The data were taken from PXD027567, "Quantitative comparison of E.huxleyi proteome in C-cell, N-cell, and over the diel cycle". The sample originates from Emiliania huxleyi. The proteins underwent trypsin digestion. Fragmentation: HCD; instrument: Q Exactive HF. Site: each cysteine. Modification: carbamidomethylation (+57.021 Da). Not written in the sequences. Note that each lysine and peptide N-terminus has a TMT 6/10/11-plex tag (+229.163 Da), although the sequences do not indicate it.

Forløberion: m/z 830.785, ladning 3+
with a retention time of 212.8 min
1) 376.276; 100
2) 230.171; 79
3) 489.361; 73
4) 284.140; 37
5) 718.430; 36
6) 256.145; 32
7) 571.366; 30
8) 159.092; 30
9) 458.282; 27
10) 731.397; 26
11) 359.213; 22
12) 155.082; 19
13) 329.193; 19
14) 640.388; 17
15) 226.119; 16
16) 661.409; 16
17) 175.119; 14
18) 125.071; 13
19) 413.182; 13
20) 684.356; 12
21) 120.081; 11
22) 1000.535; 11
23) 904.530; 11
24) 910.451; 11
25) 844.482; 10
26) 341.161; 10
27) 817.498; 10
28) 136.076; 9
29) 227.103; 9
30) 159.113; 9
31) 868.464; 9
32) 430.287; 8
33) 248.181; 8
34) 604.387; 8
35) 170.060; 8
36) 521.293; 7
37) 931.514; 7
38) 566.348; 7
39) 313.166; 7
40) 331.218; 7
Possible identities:
  EVLCISSVGPWESVGGDIK - 0.99
PTMs: only the fixed ones | Chemical formula: C105[13C]8H182N24[15N]2O34S | Matched intensity: 77% | Bond coverage: 13 of 18 | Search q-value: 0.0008
Fragment ions: 155.082: int GP, 159.092: Imm-W, 230.171: cleaved tag, 256.145: int PW-CO, 284.140: int PW, 331.218: a1, 341.161: int GPW, 359.213: b1, 376.276: y1, 413.182: int PWE, 430.287: a2, 458.282: b2, 489.361: y2, 571.366: b3, 604.387: y3, 661.409: y4, 718.430: y5, 731.397: b4, 817.498: y6, 844.482: b5, 904.530: y7, 931.514: b6, 1000.535: b7-H2O